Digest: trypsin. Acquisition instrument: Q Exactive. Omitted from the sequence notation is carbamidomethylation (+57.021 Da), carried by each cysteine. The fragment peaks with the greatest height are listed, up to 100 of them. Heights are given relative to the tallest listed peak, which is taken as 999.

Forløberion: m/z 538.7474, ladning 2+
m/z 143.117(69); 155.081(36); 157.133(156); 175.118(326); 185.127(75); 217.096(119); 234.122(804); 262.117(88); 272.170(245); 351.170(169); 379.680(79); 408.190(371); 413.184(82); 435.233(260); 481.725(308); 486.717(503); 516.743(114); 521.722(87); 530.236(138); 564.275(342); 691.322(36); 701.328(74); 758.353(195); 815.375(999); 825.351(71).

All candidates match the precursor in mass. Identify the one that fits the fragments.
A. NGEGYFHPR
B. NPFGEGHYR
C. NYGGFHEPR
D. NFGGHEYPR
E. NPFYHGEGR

Candidate D: NFGGHEYPR. Matched b and y ions stand at 3 for A, 2 for B, 3 for C, 12 for D and 2 for E.

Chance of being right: 0.99
Peaks accounted for: 175.118 [y1], 234.122 [a2], 262.117 [b2], 272.170 [y2], 351.170 [y5++], 379.680 [y6++], 408.190 [y7++], 435.233 [y3], 481.725 [y8++], 530.236 [prec-NH3++], 564.275 [y4], 701.328 [y5], 758.353 [y6], 815.375 [y7]